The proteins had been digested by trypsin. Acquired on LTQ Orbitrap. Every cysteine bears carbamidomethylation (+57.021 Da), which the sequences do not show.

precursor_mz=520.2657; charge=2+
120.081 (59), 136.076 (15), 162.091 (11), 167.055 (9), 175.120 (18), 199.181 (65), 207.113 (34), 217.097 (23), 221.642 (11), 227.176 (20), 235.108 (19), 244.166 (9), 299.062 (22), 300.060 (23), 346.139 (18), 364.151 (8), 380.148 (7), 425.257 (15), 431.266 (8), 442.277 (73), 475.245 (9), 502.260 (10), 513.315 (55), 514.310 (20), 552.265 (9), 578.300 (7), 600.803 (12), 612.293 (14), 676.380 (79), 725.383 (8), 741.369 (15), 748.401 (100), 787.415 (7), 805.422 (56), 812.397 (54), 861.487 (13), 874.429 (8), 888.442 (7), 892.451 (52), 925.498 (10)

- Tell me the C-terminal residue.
  Arginine, written R.

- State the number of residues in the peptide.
  The peptide is 9 residues long.

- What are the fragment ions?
  175.120 → y1 +R
442.277 → y4 +PLG
221.642 → y4(2+)
513.315 → y5 +A
676.380 → y6 +Y
805.422 → y7 +E
892.451 → y8 +S
235.108 → b2 +FS
364.151 → b3 +E
787.415 → y7-H2O
217.097 → b2-H2O
346.139 → b3-H2O
207.113 → a2
380.148 → SEY internal
120.081 → Imm-F
136.076 → Imm-Y

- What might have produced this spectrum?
  FSEYAPLGR
Match probability: 0.99

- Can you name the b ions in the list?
  b2 and b3.

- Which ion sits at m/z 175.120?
  The signal at m/z 175.120 is annotated y1: the last residue (R), charge 1+.

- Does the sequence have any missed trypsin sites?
  No.

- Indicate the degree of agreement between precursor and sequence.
  Error in ppm: +3.3 (calculated m/z 520.2640).